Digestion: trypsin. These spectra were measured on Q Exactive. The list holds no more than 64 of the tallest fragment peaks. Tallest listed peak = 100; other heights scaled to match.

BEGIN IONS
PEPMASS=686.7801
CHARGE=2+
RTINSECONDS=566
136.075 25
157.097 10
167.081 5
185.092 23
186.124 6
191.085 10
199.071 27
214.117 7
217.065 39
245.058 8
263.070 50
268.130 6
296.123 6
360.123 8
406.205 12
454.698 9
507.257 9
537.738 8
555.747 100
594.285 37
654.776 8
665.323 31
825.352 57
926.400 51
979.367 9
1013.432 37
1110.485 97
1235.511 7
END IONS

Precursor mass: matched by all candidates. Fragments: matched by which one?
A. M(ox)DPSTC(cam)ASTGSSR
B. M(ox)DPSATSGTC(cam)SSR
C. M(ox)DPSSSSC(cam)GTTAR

M(ox)DPSTC(cam)ASTGSSR, candidate A. Matched b and y ion counts: 11 for A, 6 for B and 6 for C.

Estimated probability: 99%
Labelled peaks: 406.205 y4, 507.257 y5, 594.285 y6, 665.323 y7, 825.352 y8, 926.400 y9, 1013.432 y10, 1110.485 y11, 555.747 y11^2, 263.070 b2, 360.123 b3, 454.698 y9-H2O^2, 199.071 b2-CH4SO, 245.058 b2-H2O, 296.123 b3-CH4SO, 654.776 precursor-CH4SO^2, 157.097 internal-PS-CO, 167.081 internal-PS-H2O, 185.092 internal-PS